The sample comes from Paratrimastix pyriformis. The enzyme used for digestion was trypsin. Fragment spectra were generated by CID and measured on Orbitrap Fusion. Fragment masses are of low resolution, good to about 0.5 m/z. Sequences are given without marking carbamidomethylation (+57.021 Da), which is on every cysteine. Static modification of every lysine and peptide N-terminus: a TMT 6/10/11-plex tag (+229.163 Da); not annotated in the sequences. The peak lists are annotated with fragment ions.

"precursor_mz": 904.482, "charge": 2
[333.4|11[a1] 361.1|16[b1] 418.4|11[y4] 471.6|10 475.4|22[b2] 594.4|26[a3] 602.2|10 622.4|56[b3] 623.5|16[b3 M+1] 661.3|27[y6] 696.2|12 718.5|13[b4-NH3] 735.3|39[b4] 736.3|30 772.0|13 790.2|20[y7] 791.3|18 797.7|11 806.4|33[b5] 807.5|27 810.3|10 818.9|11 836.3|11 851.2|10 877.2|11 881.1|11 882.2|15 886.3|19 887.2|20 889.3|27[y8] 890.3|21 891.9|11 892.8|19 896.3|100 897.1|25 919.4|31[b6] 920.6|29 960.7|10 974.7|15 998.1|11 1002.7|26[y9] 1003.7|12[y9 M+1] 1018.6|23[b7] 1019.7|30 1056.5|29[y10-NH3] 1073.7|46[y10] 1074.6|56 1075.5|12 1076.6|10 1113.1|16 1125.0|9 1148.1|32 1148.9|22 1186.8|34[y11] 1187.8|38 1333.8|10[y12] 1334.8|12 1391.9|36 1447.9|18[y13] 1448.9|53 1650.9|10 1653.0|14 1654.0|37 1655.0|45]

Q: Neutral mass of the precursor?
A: 1806.949 Da [(m/z − 1.00728) × 2].

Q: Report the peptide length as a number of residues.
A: It contains 14 residues.

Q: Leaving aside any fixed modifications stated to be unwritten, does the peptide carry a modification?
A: The answer is no.

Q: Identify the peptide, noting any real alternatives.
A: MNFIALVENESVGR, probability 0.99